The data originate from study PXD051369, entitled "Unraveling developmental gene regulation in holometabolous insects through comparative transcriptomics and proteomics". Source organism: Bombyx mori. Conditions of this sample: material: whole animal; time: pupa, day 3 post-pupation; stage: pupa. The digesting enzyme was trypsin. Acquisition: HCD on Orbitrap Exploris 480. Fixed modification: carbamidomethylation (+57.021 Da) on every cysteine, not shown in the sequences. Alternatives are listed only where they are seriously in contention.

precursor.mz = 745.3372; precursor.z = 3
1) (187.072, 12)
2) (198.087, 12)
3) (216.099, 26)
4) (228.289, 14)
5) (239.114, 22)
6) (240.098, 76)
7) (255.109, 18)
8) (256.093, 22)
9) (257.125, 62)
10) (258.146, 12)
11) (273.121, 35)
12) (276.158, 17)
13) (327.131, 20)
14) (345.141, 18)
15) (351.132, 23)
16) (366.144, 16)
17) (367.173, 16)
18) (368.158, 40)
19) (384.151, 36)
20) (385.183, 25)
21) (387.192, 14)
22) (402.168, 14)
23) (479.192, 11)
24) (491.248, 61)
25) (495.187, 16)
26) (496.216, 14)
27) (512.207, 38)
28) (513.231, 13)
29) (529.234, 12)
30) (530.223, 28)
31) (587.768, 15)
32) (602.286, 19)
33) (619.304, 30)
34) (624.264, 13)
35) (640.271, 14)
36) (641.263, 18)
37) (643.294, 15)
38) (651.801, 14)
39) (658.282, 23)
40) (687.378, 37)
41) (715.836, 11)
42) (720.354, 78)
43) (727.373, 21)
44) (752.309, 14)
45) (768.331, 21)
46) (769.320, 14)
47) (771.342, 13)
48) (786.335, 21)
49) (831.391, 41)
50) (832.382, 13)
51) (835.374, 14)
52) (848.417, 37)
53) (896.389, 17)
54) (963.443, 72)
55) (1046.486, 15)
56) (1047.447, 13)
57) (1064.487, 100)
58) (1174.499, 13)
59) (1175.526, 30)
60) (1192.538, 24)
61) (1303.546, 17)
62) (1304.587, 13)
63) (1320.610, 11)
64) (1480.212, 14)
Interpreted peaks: y2 (276.16); y4 (491.25); y5 (619.30); y6 (720.35); y7 (848.42); y8 (963.44); y9 (1064.49); y10 (1192.54); y11 (1320.61); b2 (187.07); b4 (402.17); b5 (530.22); b6 (658.28); b7 (786.34); y2-H2O (258.15); y3-NH3 (387.19); y5-NH3 (602.29); y7-NH3 (831.39); y9-H2O (1046.49); y10-NH3 (1175.53); y10-H2O^2 (587.77); y11-H2O^2 (651.80); y12-H2O^2 (715.84); b3-H2O (256.09); b4-H2O (384.15); b5-H2O (512.21); b6-H2O (640.27); b6-NH3 (641.26); b7-H2O (768.33); b7-NH3 (769.32); b8-H2O (896.39); internal-SQ-H2O (198.09); internal-SQ (216.10); internal-GSQ-H2O (255.11); internal-QQ (257.13); internal-GSQ (273.12); internal-QTD-H2O (327.13); internal-QTD (345.14); internal-QQQ (385.18)
Call: EGSQQQQQQQTDQTQSQEK, probability 99%
Calculated monoisotopic mass: 2232.9843 Da
Intensity explained: 69%
Backbone bonds with an ion: 14 of 18
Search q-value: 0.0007
From protein: Heat shock protein 70-5 (101742213, I6XKQ0)
Location: 667-685
Measured neutral mass: 2232.990 Da
Residues whose order the peaks leave open: E1-G2, S3-Q4, S16-Q17, E18-K19